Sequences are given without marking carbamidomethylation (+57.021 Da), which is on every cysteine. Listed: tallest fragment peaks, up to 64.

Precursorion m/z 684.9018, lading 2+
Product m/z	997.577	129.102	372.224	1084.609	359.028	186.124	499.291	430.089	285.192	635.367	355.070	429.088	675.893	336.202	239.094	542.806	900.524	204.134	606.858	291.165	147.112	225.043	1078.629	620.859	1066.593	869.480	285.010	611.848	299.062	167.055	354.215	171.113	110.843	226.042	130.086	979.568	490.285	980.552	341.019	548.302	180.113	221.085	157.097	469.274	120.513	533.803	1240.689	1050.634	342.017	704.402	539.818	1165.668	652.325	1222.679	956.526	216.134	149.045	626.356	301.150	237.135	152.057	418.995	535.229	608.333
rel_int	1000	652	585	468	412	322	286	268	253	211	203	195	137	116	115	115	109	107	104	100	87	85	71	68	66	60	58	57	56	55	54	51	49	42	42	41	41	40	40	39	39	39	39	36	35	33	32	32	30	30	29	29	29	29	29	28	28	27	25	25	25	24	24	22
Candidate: VGKSPPVRGSLSGK
How sure: very strong
Calculated mass: 1367.7885 Da
Error: +0.4 ppm
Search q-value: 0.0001
Protein match: Versican core protein (VCAN, P13611)
Protein positions: 26-39
Stretches of unproven order: P6-V7, G9-L11
Fragment assignments:
| m/z | ion |
|---|---|
| 129.102 | a2 |
| 130.086 | y1-NH3 |
| 147.112 | y1 |
| 157.097 | b2 |
| 186.124 | y2-H2O |
| 204.134 | y2 |
| 216.134 | int KS |
| 285.192 | b3 |
| 291.165 | y3 |
| 354.215 | b4-H2O |
| 372.224 | b4 |
| 469.274 | b5 |
| 490.285 | y10-H2O²⁺ |
| 499.291 | y10²⁺ |
| 533.803 | y11-H2O²⁺ |
| 539.818 | b11²⁺ |
| 542.806 | y11²⁺ |
| 548.302 | y6 |
| 606.858 | y12²⁺ |
| 611.848 | b13²⁺ |
| 626.356 | y13-H2O²⁺ |
| 635.367 | y13²⁺ |
| 675.893 | precursor-H2O²⁺ |
| 704.402 | y7 |
| 900.524 | y9 |
| 979.568 | y10-H2O |
| 980.552 | y10-NH3 |
| 997.577 | y10 |
| 1050.634 | a11 |
| 1066.593 | y11-H2O |
| 1078.629 | b11 |
| 1084.609 | y11 |
| 1165.668 | b12 |
| 1222.679 | b13 |

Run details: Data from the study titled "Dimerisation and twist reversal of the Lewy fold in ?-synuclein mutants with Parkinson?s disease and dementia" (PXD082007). Species: Homo sapiens. The protein sample was treated with trypsin for digestion. Fragmentation by HCD.